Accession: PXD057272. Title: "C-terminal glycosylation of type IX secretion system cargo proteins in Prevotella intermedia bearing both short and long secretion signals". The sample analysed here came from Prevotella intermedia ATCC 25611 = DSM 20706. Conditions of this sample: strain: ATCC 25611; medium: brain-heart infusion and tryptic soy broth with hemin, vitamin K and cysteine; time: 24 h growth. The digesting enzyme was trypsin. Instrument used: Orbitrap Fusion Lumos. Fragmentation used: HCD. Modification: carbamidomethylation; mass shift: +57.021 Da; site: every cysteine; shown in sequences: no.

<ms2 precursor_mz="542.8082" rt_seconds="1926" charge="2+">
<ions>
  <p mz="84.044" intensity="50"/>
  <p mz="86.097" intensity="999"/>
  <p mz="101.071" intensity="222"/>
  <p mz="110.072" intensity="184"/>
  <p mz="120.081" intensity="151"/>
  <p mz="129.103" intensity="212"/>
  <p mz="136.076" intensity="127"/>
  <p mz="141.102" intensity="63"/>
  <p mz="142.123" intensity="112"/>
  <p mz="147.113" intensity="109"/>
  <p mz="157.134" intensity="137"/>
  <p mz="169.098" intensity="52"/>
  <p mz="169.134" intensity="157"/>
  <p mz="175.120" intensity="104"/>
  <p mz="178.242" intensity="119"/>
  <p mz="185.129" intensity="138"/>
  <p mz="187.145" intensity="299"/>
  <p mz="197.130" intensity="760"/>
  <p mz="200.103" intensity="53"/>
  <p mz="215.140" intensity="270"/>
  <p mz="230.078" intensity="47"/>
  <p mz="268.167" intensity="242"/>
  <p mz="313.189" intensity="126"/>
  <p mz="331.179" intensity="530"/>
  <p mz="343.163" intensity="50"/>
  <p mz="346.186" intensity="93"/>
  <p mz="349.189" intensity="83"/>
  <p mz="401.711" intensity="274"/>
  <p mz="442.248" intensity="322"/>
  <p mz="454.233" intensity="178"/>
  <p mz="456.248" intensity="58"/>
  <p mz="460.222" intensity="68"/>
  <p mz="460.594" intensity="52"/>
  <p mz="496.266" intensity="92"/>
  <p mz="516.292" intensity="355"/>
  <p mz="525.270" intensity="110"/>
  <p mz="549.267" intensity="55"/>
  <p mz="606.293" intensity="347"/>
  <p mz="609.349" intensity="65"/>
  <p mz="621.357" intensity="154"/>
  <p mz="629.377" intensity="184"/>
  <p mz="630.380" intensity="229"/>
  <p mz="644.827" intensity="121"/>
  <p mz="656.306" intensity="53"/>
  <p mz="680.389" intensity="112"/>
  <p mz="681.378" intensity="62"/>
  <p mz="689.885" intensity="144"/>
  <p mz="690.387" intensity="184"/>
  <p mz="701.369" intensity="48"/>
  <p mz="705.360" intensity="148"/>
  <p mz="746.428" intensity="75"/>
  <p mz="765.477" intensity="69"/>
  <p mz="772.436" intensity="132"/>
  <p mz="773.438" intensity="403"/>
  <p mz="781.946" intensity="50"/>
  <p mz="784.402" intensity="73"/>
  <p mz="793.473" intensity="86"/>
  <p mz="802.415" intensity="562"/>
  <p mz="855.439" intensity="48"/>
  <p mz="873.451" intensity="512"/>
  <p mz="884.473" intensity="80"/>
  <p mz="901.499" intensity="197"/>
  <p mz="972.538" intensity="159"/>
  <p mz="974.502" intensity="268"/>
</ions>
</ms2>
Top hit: IAQE(me)IGLGNR, probability 90%
Chemical formula: C46H81N15O15; Share of listed intensity explained: 26%; Bonds covered: 6 of 9; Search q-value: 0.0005; Order taken from the database: I1-A2, G6-L7, G8-N9
Annotated peaks:
175.120	y1
346.186	y3
516.292	y5
629.377	y6
772.436	y7
185.129	b2
313.189	b3
456.248	b4
442.248	y4-NH3
157.134	a2
343.163	internal AQE(me)
84.044	immonium Q-NH3
86.097	immonium L/I
101.071	immonium Q